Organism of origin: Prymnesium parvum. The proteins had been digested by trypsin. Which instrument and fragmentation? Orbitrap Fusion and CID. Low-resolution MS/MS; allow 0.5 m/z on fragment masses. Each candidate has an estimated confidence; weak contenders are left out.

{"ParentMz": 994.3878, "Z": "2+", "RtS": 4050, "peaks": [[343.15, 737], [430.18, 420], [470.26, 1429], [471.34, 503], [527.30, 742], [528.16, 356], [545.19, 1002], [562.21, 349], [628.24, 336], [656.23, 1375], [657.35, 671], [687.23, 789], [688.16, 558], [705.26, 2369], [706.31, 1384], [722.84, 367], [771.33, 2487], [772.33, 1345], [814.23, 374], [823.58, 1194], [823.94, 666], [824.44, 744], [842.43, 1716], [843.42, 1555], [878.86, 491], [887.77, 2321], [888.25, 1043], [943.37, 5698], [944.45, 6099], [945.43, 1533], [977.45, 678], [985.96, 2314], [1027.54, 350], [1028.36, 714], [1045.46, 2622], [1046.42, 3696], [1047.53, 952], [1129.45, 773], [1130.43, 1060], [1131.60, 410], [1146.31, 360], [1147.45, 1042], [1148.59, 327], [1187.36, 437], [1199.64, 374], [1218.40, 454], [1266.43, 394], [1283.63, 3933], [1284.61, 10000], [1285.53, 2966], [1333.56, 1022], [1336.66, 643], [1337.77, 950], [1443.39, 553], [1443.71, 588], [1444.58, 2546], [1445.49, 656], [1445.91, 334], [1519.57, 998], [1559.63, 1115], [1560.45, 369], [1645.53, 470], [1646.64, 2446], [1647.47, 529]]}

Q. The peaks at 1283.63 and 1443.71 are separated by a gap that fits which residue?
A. Between the peaks lies a gap of 160.08, matching cysteine (C) with carbamidomethylation, for which the residue mass is 160.03.

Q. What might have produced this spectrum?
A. DVQSDC(+57.02)PGWTADGEC(+57.02)YK
Reliability: almost certain, 99%

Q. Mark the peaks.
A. {"470.26": "y3 +C(+57.02)YK", "656.23": "y5 +GE", "771.33": "y6 +D", "842.43": "y7 +A", "943.37": "y8 +T", "1283.63": "y11 +PGW", "1443.71": "y12 +C(+57.02)", "1645.53": "y14 +SD", "823.58": "y14(2+)", "887.77": "y15(2+) +Q", "343.15": "b3 +DVQ", "430.18": "b4 +S", "545.19": "b5 +D", "705.26": "b6 +C(+57.02)", "1045.46": "b9 +PGW", "527.30": "b5-18", "687.23": "b6-18", "1027.54": "b9-18", "1028.36": "b9-17", "1199.64": "b11-18", "471.34": "y3 isotope", "657.35": "y5 isotope", "706.31": "b6 isotope", "772.33": "y6 isotope"}